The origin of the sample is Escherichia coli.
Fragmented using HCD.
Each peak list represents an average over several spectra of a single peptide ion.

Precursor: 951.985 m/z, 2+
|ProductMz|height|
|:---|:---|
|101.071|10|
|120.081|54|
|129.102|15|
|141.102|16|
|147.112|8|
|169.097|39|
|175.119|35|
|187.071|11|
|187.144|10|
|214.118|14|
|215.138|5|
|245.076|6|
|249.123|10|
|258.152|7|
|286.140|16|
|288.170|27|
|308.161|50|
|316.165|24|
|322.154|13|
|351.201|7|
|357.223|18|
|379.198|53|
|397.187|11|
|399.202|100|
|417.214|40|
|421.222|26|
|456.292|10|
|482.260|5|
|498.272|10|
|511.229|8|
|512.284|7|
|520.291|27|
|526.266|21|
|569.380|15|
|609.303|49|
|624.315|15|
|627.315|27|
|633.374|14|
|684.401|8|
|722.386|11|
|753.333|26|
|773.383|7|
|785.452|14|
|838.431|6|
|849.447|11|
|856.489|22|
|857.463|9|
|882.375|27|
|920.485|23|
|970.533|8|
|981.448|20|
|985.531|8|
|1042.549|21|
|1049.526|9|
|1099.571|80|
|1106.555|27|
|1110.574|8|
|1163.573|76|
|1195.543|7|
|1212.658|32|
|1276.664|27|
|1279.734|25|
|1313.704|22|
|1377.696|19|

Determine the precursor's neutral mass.
With 1.00728 as the proton mass, (m/z − 1.00728) × 2 = 1901.955 Da.

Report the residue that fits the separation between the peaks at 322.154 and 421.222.
Observed difference: 99.068. Matching residue: valine (V). Residue mass: 99.068.

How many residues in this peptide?
It contains 18 residues.

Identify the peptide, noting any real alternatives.
Q[-17.0265]VPAFTLGGEATDIVVM[+15.9949]R
Confidence in the match: 99%

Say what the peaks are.
120.08 is imm F, 141.10 is PA-CO internal, 169.10 is PA internal, 175.12 is y1, 187.07 is GE internal, 187.14 is TL-CO internal, 215.14 is TL internal, 249.12 is FT internal, 258.15 is y2-CH4SO, 308.16 is b3, 316.17 is PAF internal, 322.15 is y2, 351.20 is a4, 357.22 is y3-CH4SO, 379.20 is b4, 417.21 is PAFT internal, 421.22 is y3, 456.29 is y4-CH4SO, 498.27 is a5, 520.29 is y4, 526.27 is b5, 569.38 is y5-CH4SO, 609.30 is b6-H2O, 627.32 is b6, 633.37 is y5, 684.40 is y6-CH4SO, 722.39 is b7-H2O, 785.45 is y7-CH4SO, 838.43 is y16-NH3 2+, 849.45 is y7, 856.49 is y8-CH4SO, 920.49 is y8, 985.53 is y9-CH4SO, 1042.55 is y10-CH4SO, 1049.53 is y9, 1099.57 is y11-CH4SO, 1106.56 is y10, 1163.57 is y11, 1212.66 is y12-CH4SO, 1276.66 is y12, 1313.70 is y13-CH4SO, 1377.70 is y13

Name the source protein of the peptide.
Glutamate decarboxylase alpha (gadA, P69908), residues 405 to 422 (not unique: other genes encoding it, 1).

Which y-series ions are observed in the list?
y1, y2, y3, y4, y5, y7, y8, y9, y10, y11, y12 and y13.

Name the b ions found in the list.
b3, b4, b5 and b6.